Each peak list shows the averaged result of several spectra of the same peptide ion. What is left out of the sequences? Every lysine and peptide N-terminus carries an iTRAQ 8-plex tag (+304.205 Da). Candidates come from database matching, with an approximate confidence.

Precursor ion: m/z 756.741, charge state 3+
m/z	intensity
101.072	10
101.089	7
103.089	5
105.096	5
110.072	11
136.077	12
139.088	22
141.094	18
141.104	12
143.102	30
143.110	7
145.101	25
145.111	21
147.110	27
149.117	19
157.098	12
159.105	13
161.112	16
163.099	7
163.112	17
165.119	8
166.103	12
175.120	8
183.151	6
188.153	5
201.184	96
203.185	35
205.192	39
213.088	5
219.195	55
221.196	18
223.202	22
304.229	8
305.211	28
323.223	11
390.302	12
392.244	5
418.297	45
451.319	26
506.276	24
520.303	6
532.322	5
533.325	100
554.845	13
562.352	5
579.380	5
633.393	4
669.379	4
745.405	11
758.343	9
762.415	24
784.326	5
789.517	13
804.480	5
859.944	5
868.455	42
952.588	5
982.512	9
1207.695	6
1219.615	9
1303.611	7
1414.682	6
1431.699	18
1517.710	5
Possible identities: {"IDPN[+0.9840]GENDRYPLQK": 0.99}
Modifications: deamidation on N4; Chemical formula: C85[13C]14H158N26[15N]2O32; Monoisotopic mass: 2267.2007 Da; Bond coverage: 9 of 13; Protein's organism: Escherichia coli
Annotation:
101.072 → imm Q
136.077 → imm Y
305.211 → tag ion
390.302 → a1
418.297 → b1
451.319 → y1
533.325 → b2
554.845 → y6^2
562.352 → y2-NH3
579.380 → y2
669.379 → y8^2
745.405 → b4
762.415 → y10^2
789.517 → y4
859.944 → y12-NH3^2
868.455 → y12^2
952.588 → y5

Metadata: Source organism: Escherichia coli. How were the ions fragmented? By HCD.